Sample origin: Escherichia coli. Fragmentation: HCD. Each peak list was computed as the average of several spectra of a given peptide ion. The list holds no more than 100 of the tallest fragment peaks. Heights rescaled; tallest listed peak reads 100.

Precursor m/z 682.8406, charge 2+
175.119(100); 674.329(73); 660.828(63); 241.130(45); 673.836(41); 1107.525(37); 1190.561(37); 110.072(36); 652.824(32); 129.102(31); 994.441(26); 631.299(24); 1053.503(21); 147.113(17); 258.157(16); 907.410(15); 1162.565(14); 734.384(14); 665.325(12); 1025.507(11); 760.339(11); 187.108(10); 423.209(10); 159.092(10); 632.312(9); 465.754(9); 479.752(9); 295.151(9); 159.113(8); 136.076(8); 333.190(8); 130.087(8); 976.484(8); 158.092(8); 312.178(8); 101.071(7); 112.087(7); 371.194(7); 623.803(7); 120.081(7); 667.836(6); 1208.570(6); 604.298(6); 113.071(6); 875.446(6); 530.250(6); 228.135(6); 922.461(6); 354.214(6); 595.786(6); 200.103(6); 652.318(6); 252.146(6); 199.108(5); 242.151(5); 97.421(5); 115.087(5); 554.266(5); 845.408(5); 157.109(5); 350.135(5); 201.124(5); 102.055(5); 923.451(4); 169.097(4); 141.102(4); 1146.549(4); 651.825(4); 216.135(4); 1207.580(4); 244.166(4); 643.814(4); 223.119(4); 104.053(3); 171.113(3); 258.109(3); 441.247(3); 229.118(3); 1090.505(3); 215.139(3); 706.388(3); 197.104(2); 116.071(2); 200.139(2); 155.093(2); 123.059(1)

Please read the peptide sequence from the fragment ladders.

For the precursor at m/z 682.8406 in charge state 2+, the neutral mass is 1363.667 Da.

y ions: C-terminus first, starting mass water plus a proton (19.018):
y1 175.119: +156.101 = R
y2 312.178: +137.059 = H
y4 530.250: +218.072 = a gap that could be A + M(+15.99), or M + S
y5 631.299: +101.049 = T
y6 760.339: +129.040 = E
y7 907.410: +147.071 = F
y8 994.441: +87.031 = S
y9 1107.525: +113.084 = L/I
Mass difference, last y ion to MH+: 257.15 = a gap that could be E + K, or R + T

b ions in order from the N-terminus, measured from a proton (1.007):
b2 258.157: +257.150 = a gap that could be E + K, or R + T
b? 734.384: +476.227 = an unread stretch
b? 922.461: +188.077 = a gap that could be G + M, or S + T
b? 1053.503: +131.042 = M
b? 1190.561: +137.058 = H
Taking water and the last b ion from MH+ leaves 156.10 = R

Across the two ladders, b 922.461 to the complement of y 530.250: 87.03 = S

Result: <257.150>LSFETSMHR, incomplete where a mass is shown. Any L could be I.

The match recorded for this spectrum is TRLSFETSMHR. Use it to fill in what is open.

257.150 = TR (calculated 257.149)
Total: 1363.667 Da calculated, 1363.667 Da from the precursor.

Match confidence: very high
Ions assigned:
175.119: y1
312.178: y2
530.250: y4
631.299: y5
760.339: y6
907.410: y7
994.441: y8
1107.525: y9
554.266: y9²⁺
632.312: y10²⁺
258.157: b2
734.384: b6
922.461: b8
1053.503: b9
1190.561: b10
595.786: b10²⁺
157.109: y1-H2O
158.092: y1-NH3
295.151: y2-NH3
1090.505: y9-NH3
623.803: y10-NH3²⁺
241.130: b2-NH3
354.214: b3-NH3
441.247: b4-NH3
706.388: a6
1025.507: a9
1162.565: a10
673.836: parent-H2O²⁺
674.329: parent-NH3²⁺
201.124: int(LS)
102.055: imm. E
104.053: imm. M
110.072: imm. H
112.087: imm. R-NH3
120.081: imm. F
923.451: b8 iso1